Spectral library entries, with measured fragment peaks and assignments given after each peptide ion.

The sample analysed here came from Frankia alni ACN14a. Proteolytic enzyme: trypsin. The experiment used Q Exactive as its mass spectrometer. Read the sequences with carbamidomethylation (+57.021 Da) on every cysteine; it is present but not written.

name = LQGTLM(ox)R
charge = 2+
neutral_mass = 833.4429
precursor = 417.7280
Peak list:
	{86.097, 999} = imm(L/I)
	{529.310, 415} = y5-CH4SO
	{72.081, 404}
	{131.118, 314}
	{175.119, 269} = y1
	{593.308, 235} = y5
	{352.182, 123} = y6-H2O++
	{242.150, 111} = b2
	{225.124, 107} = b2-NH3
	{173.129, 98}
	{70.066, 86}
	{84.081, 66}
	{158.093, 63} = y1-NH3
	{120.081, 61}
	{199.181, 57}
	{74.061, 54} = imm(T)
	{288.202, 54}
	{371.241, 52} = y3-CH4SO
	{129.102, 49}
	{128.107, 48}
	{322.155, 46} = y2
	{159.092, 44}
	{201.123, 42}
	{110.072, 42}
	{640.341, 40}
	{657.368, 40} = y6-CH4SO
	{197.129, 39}
	{346.976, 39}
	{112.087, 38} = imm(R-NH3)
	{208.096, 37}
	{320.184, 37}
	{607.291, 36}
	{368.213, 35}
	{633.307, 34}
	{169.098, 32}
	{606.289, 31}
	{187.108, 29}
	{101.072, 29} = imm(Q)
	{147.113, 29}
	{399.251, 27}
	{435.242, 25} = y3
	{734.346, 25}
	{191.118, 25}
	{461.253, 25}
	{159.077, 25} = GT internal
	{130.087, 24}
	{472.289, 24} = y4-CH4SO
	{258.152, 24}
	{185.165, 24}
	{343.671, 24}
	{320.681, 23}
	{227.176, 23}
	{136.076, 23}
	{84.045, 23} = imm(Q-NH3)
	{116.071, 22}
	{115.087, 22}
	{214.155, 22} = a2
	{619.309, 21}
	{157.134, 20}
	{504.283, 13}
	{180.102, 13}
	{161.093, 13}
	{355.201, 13}
	{337.191, 12}
Est. probability: 0.98

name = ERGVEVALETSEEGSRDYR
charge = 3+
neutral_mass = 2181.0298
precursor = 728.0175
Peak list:
	{338.182, 999} = y2
	{922.936, 916} = b17++
	{722.347, 187} = prec-NH3+++
	{175.119, 183} = y1
	{685.002, 121} = y18+++
	{722.016, 120} = prec-H2O+++
	{913.931, 102} = b17-H2O++
	{886.940, 82}
	{948.955, 76} = y17++
	{711.343, 67}
	{858.411, 62}
	{600.269, 61} = y10++
	{741.389, 59} = b7
	{983.518, 56} = b9
	{377.186, 49} = y6++
	{865.399, 40}
	{571.282, 40} = b5
	{756.853, 39} = y13++
	{710.356, 38}
	{854.482, 36} = b8
	{716.341, 35}
	{269.124, 33} = b2-NH3
	{441.706, 33} = y7++
	{286.150, 33} = b2
	{554.255, 30} = b5-NH3
	{321.155, 30} = y2-NH3
	{806.383, 30} = y14++
	{870.907, 28} = y15++
	{670.351, 27} = b6
	{736.341, 27} = y6-NH3
	{1300.641, 27} = b12
	{717.011, 23}
	{716.666, 23}
	{333.122, 21}
	{416.185, 21}
	{1430.662, 20}
	{1081.453, 20} = y9-NH3
	{862.362, 20}
	{1429.696, 20} = b13
	{874.427, 20}
	{1013.480, 20}
	{1182.493, 19} = y10-NH3
	{908.419, 19}
	{668.335, 18}
	{390.144, 18}
	{905.425, 18}
	{1004.459, 17} = b18++
	{950.467, 16}
	{876.803, 16}
	{865.925, 15}
	{713.676, 14}
	{850.403, 14}
	{1560.731, 14}
	{157.097, 14} = GV internal
	{1274.590, 14}
	{679.324, 13} = y5-NH3
	{1559.715, 13}
	{721.331, 13} = y12++
	{994.430, 13} = y8-NH3
	{545.230, 13}
	{439.230, 13}
	{920.439, 13} = y16++
	{1175.525, 12}
	{158.093, 12} = y1-NH3
Est. probability: 0.99

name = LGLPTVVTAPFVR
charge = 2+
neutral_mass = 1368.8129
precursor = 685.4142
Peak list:
	{789.464, 999} = y7
	{690.395, 903} = y6
	{1086.633, 562} = y10
	{888.532, 553} = y8
	{199.108, 430} = PT internal
	{171.113, 426} = b2
	{175.119, 382} = y1
	{280.166, 381} = PTV-H2O internal
	{989.582, 350} = y9
	{181.097, 333} = PT-H2O internal
	{298.177, 328} = PTV internal
	{518.314, 324} = y4
	{543.820, 306} = y10++
	{589.348, 288} = y5
	{120.081, 246} = imm(F)
	{110.072, 240}
	{171.149, 219} = VV-CO internal
	{159.092, 204}
	{199.143, 186} = VV internal
	{814.918, 159}
	{136.076, 156}
	{397.246, 152} = PTVV internal
	{544.311, 148}
	{129.103, 148}
	{185.165, 146}
	{866.503, 135}
	{201.124, 129} = TV internal
	{197.129, 125}
	{609.350, 122}
	{296.197, 121}
	{639.345, 118}
	{369.253, 116}
	{230.114, 115}
	{359.030, 114}
	{999.565, 110}
	{213.160, 107}
	{270.181, 102}
	{958.551, 100}
	{501.286, 96} = y4-NH3
	{130.066, 94}
	{284.198, 93} = b3
	{215.140, 90}
	{187.144, 89}
	{173.129, 83} = TV-CO internal
	{242.150, 83}
	{795.456, 81}
	{183.113, 81} = TV-H2O internal
	{159.077, 80}
	{729.464, 79}
	{254.150, 79}
	{143.118, 78} = a2
	{1035.542, 76}
	{638.844, 75}
	{858.423, 75}
	{450.271, 74}
	{717.411, 73}
	{229.118, 71}
	{948.507, 71}
	{169.134, 71}
	{268.166, 70} = GLP internal
	{658.427, 70}
	{183.150, 70}
	{214.156, 69}
	{788.440, 68}
Est. probability: 0.99

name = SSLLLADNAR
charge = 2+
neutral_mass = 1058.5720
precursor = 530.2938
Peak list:
	{86.097, 999} = imm(L/I)
	{288.201, 983}
	{659.348, 896} = y6
	{546.262, 719} = y5
	{270.145, 718} = b3-H2O
	{772.285, 568}
	{159.092, 439}
	{772.428, 403} = y7
	{288.154, 389} = b3
	{186.124, 350}
	{175.119, 321} = y1
	{360.199, 247} = y3
	{846.469, 230}
	{199.181, 204} = LL-CO internal
	{475.226, 165} = y4
	{714.414, 162}
	{227.175, 136} = LL internal
	{175.072, 127} = b2
	{110.072, 106}
	{214.119, 102}
	{717.426, 100}
	{401.240, 100} = b4
	{357.712, 84}
	{517.311, 81}
	{700.305, 73}
	{129.103, 73}
	{147.077, 70} = a2
	{158.093, 69} = y1-NH3
	{201.123, 68} = SL internal
	{204.134, 66}
	{383.228, 66} = b4-H2O
	{229.099, 65}
	{169.098, 64}
	{418.241, 61}
	{373.246, 59} = a4
	{120.081, 58}
	{84.082, 54}
	{141.102, 54}
	{187.086, 53}
	{885.536, 53}
	{343.164, 52}
	{112.087, 51} = imm(R-NH3)
	{159.076, 50}
	{647.293, 46}
	{306.157, 44}
	{629.276, 44}
	{632.344, 44}
	{657.260, 43}
	{242.148, 43}
	{147.112, 42}
	{271.176, 41}
	{398.201, 38}
	{157.060, 38} = b2-H2O
	{528.220, 38}
	{345.151, 38}
	{185.163, 37}
	{246.156, 37} = y2
	{115.086, 37}
	{102.055, 36}
	{84.045, 34}
	{173.128, 33} = SL-CO internal
	{252.133, 33}
	{243.133, 31}
	{129.066, 31}
Est. probability: 0.99